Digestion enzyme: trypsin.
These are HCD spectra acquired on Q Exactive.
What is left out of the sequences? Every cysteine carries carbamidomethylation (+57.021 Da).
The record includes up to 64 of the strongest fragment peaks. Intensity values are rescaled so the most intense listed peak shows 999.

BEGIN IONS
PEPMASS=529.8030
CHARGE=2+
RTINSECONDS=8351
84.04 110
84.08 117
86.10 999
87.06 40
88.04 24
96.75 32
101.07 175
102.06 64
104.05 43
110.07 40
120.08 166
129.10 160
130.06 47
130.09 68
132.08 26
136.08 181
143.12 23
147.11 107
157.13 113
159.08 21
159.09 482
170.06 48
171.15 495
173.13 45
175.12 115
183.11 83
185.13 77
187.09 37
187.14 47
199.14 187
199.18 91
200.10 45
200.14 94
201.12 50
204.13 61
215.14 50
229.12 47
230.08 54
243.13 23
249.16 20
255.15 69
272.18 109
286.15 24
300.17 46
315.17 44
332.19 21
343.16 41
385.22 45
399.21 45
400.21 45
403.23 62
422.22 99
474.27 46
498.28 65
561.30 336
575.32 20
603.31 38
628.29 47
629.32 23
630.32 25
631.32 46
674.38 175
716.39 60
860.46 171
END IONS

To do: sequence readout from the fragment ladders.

The uncharged mass of the precursor at m/z 529.8030 (2+) is 1057.591 Da.

Starting from water plus a proton (19.018), the y series reads from the C-terminus:
y1 147.11: +128.09 = K
y2 204.13: +57.02 = G
y3 332.19: +128.06 = Q
y4 403.23: +71.04 = A
y5 474.27: +71.04 = A
y6 561.30: +87.03 = S
y7 674.38: +113.08 = L/I
y8 860.46: +186.08 = W
Step from the last y ion to MH+: 198.14 = perhaps V + V

In the b series, reading runs from the N-terminus and begins at a proton (1.007):
b2 199.14: +198.13 = perhaps V + V
b3 385.22: +186.08 = W

Sequence with mass gaps: [198.13]WLSAAQGK. Each L may be isoleucine.

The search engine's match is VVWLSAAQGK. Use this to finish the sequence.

Gap 198.13 -> VV (198.137)
Its calculated mass is 1057.592 Da, and the precursor gives 1057.591.

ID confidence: near certain
Peak assignments:
  86.10 imm L/I
  171.15 a2
  159.09 imm W
  561.30 y6
  199.14 b2
  674.38 y7
  101.07 imm Q
  860.46 y8
  129.10 y1-H2O
  84.08 imm K-NH3
  84.04 imm Q-NH3
  272.18 internal-WL-CO
  147.11 y1
  422.22 y8-NH3^2
  183.11 internal-LS-H2O
  130.09 y1-NH3
  403.23 y4
  204.13 y2
  201.12 internal-LS
  474.27 y5
  300.17 internal-WL
  385.22 b3
  173.13 internal-LS-CO
  200.10 internal-AQ
  315.17 y3-NH3
  286.15 internal-VW
  332.19 y3
  159.08 internal-SA